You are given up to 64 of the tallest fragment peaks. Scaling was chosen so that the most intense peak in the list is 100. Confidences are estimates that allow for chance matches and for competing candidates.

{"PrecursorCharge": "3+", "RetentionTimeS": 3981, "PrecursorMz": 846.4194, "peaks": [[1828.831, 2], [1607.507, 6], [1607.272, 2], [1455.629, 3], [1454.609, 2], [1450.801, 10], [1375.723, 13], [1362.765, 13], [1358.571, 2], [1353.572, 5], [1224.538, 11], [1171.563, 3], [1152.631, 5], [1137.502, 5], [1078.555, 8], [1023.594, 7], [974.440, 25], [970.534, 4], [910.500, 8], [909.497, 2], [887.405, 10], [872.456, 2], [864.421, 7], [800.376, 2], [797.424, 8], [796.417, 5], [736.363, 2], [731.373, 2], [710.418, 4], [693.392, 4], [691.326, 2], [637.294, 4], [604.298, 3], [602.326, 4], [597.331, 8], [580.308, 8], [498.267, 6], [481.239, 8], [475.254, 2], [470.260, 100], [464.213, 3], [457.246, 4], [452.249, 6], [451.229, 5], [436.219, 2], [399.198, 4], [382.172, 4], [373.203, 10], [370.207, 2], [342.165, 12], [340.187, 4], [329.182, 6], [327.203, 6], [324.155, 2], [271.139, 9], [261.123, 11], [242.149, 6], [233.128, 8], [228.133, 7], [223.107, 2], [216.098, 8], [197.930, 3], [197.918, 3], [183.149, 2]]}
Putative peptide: GNVQVVIPYLTESYSSSQDPPEK
Confidence: very high, 99%
Alternatives: none found
Modifications: none | Calculated monoisotopic mass: 2536.2333 Da | Share of listed intensity explained: 62% | Backbone bonds with an ion: 15 of 22 | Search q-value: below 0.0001 | Source protein: E1 ubiquitin-activating enzyme (A0A3Q0KRK3) | Location: 604-626 | Protein's organism: Schistosoma mansoni | Measured neutral mass: 2536.236 Da
Fragment assignments:
- 373.203: y3+
- 470.260: y4+
- 800.376: y7+
- 887.405: y8+
- 974.440: y9+
- 1137.502: y10+
- 1224.538: y11+
- 1353.572: y12+
- 1454.609: y13+
- 271.139: b3+
- 399.198: b4+
- 498.267: b5+
- 597.331: b6+
- 710.418: b7+
- 970.534: b9+
- 452.249: y4-H2O+
- 382.172: b4-NH3+
- 481.239: b5-NH3+
- 580.308: b6-NH3+
- 693.392: b7-NH3+
- 216.098: internal-SQ
- 228.133: internal-VQ
- 233.128: internal-PY-CO
- 261.123: internal-PY
- 324.155: internal-PPE
- 327.203: internal-VQV
- 475.254: internal-PYLT
- 604.298: internal-PYLTE
- 691.326: internal-PYLTES

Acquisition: Source species: Schistosoma mansoni. Experimental condition: material: esophageal fragment of adult worm; time: adult, 45 days after mouse infection. Protein digestion was performed with trypsin. MS used: Q Exactive HF.